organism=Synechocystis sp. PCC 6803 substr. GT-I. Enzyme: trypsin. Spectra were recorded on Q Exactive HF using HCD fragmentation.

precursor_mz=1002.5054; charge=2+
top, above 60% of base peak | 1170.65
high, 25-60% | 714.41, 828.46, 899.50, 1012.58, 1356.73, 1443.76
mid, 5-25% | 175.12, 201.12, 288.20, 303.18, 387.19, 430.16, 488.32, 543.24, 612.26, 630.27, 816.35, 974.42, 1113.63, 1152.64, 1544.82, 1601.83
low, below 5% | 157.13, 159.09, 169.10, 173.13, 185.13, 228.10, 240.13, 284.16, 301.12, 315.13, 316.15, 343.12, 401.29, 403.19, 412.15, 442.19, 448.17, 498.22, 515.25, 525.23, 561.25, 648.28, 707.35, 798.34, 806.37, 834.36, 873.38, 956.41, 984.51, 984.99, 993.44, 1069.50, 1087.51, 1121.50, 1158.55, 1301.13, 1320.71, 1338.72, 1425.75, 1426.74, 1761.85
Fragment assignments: 175.12 y1; 288.20 y2; 401.29 y3; 488.32 y4; 714.41 y6; 828.46 y7; 899.50 y8; 1012.58 y9; 1113.63 y10; 1170.65 y11; 1356.73 y12; 1443.76 y13; 1544.82 y14; 1601.83 y15; 201.12 b2; 316.15 b3; 403.19 b4; 561.25 b6; 648.28 b7; 834.36 b8; 1152.64 y11-H2O; 1338.72 y12-H2O; 1425.75 y13-H2O; 1426.74 y13-NH3; 442.19 b5-H2O; 543.24 b6-H2O; 630.27 b7-H2O; 816.35 b8-H2O; 873.38 b9-H2O; 974.42 b10-H2O; 1087.51 b11-H2O; 1158.55 b12-H2O; 173.13 a2; 806.37 a8; 157.13 int(IA-CO); 185.13 int(IA); 159.09 Imm-W
Possible peptides:
1. LSDSGTSWGTIANPESLLR (confidence 0.99)
PTMs: none; Chemical formula: C86H138N24O31; Calculated mass: 2002.9960 Da; Precursor error: +0.1 ppm; Bond coverage: 16 of 18; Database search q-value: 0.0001; From protein: Slr1287 protein (slr1287, P74202); Species: Synechocystis sp.; Neutral mass: 2002.996 Da; Order taken from the database: L1-S2, P14-E15